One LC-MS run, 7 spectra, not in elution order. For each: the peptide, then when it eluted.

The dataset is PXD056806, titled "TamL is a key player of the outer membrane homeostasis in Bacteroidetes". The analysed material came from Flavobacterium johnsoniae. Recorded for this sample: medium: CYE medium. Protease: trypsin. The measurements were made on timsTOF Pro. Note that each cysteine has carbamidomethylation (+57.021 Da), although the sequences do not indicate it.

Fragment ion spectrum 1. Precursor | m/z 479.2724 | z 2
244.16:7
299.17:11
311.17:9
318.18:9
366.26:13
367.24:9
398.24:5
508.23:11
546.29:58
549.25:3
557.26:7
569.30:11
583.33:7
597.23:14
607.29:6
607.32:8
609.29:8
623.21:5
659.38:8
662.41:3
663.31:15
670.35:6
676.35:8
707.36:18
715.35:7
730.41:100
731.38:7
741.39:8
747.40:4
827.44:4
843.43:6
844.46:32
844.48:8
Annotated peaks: b3 299.17, int(IGNL) 398.24, y5 546.29, b6 583.33, y6 659.38, y7 730.41, y8-NH3 827.44, y8 844.46
Candidate: LNAIGNLDK (99%)
RT (min): 33.9

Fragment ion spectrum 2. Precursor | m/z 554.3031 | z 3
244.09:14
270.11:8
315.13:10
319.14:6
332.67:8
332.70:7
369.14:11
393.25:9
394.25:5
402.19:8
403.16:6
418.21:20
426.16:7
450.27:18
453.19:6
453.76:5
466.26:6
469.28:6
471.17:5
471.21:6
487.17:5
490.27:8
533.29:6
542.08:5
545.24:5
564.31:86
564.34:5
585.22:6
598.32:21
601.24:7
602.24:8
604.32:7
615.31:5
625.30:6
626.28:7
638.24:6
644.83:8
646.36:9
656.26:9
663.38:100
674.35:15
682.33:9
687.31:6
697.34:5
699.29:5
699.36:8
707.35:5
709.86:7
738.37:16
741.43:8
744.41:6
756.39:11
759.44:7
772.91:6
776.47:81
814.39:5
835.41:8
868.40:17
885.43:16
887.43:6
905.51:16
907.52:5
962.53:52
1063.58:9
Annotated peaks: int(NE) 244.09, int(NGF) 319.14, y3 393.25, int(VNGF) 418.21, y4 450.27, b5 469.28, y5 564.31, b6 598.32, y12-H2O^2 644.83, y6-NH3 646.36, y6 663.38, b7 699.36, b8-H2O 738.37, b8 756.39, y7-NH3 759.44, y15-NH3^2 772.91, y7 776.47, b9-NH3 868.40, b9 885.43, y8 905.51, y9 962.53, y10 1063.58
Candidate: VIAANETGEIVNGFVK (99%)
RT (min): 67.0

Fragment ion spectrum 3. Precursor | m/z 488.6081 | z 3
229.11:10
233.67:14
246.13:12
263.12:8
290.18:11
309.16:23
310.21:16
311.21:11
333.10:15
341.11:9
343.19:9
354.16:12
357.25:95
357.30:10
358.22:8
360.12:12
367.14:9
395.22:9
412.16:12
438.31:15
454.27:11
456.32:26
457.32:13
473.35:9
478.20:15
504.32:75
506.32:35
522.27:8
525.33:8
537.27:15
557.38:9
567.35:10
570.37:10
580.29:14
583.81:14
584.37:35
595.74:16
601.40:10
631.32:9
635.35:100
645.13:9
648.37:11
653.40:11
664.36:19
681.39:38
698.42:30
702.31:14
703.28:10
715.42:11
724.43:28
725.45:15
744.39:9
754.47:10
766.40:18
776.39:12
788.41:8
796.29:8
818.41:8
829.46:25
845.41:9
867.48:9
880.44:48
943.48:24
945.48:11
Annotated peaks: y3 357.25, b4-H2O 438.31, b4 456.32, y4 504.32, b5-NH3 567.35, b5 584.37, y5 635.35, b6-NH3 681.39, b6 698.42, y6 766.40, b7 829.46, y7 880.44, b8-NH3 943.48
Candidate: KLTLQNMMFPLK (99%)
RT (min): 73.4

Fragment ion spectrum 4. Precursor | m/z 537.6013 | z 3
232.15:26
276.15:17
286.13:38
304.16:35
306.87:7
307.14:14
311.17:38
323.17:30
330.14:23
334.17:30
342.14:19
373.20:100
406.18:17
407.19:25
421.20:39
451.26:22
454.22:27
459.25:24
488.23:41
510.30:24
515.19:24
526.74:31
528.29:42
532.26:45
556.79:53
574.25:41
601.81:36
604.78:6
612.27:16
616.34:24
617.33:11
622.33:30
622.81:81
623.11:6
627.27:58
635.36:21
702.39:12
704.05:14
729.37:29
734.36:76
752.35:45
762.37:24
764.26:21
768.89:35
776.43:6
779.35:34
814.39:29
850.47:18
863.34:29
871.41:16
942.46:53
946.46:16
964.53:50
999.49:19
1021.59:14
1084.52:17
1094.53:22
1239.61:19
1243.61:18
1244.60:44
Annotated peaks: y2 276.15, y3 373.20, int(YKD) 407.19, y4 488.23, y9^2 556.79, y5 616.34, y6-NH3 762.37, y13-NH3^2 768.89, b8-H2O 814.39, y7 942.46, y8 999.49, y9-H2O 1094.53, y10 1243.61
Candidate: GPNVMLGYYKDPEK (99%)
RT (min): 46.4

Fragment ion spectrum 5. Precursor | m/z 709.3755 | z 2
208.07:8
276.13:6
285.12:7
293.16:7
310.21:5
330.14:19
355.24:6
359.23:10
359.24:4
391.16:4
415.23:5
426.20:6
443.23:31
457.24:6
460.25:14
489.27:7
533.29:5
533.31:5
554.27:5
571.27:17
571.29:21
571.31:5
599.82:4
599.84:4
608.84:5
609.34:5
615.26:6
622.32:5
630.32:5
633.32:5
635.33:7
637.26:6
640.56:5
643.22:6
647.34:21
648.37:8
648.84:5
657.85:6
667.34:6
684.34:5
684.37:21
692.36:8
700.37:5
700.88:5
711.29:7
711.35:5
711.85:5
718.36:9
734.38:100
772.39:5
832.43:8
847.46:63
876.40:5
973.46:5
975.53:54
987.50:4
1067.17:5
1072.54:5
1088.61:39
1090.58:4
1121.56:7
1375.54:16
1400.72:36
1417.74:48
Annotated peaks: b3 330.14, y3 359.24, y8-H2O^2 415.23, b4-NH3 426.20, b4 443.23, int(SQLQ) 457.24, y5 533.31, b5 571.29, y11-H2O^2 599.84, y11^2 608.84, y6-NH3 630.32, y6 647.34, b6-NH3 667.34, b6 684.37, p-H2O^2 700.37, y7 734.38, y8 847.46, y9 975.53, y10 1088.61, p 1417.74
Candidate: NSQLQISNSSAIR (99%)
RT (min): 34.7

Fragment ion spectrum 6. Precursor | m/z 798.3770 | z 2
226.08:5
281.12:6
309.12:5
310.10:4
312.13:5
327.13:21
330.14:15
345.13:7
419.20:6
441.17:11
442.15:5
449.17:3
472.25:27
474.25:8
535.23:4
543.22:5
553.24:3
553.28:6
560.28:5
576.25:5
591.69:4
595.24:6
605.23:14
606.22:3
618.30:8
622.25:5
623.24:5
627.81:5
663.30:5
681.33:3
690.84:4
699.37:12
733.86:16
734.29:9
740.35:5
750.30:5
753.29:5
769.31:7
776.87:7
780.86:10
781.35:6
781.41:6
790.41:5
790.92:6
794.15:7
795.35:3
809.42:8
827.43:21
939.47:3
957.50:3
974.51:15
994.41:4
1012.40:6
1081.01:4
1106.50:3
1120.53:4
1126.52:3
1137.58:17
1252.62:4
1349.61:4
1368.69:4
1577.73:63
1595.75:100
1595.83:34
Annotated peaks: int(SQN-H2O) 312.13, b3-H2O 327.13, int(SQN) 330.14, b3 345.13, b4-H2O 441.17, b4-NH3 442.15, y4 472.25, int(QNYF) 553.24, y9-H2O^2 560.28, b5 622.25, y11-H2O^2 681.33, y6 699.37, y12^2 733.86, b6 769.31, y7-H2O 809.42, y7 827.43, y8 974.51, b9-H2O 1106.50, y9-NH3 1120.53, y9 1137.58, p 1595.75
Candidate: ESQNYFQNISHTK (99%)
RT (min): 34.1

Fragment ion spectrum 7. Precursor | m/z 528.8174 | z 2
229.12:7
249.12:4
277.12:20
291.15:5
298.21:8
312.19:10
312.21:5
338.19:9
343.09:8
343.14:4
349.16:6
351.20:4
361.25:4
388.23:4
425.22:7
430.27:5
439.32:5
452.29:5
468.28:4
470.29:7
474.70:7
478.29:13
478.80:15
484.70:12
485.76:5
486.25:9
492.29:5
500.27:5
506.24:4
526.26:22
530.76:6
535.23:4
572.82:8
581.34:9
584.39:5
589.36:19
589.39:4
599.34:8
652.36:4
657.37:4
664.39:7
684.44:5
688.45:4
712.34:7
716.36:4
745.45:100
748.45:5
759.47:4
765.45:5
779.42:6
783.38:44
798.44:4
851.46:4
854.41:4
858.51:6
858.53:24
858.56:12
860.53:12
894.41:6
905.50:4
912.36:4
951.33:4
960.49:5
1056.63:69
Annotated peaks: b3 312.19, b4-H2O 351.20, y3 361.25, b5 468.28, y9^2 478.29, y9^2 M+1 478.80, y5 589.36, y7 745.45, b8-H2O 779.42, y8 858.53, p 1056.63
Candidate: TPIGVVETLK (99%)
RT (min): 53.9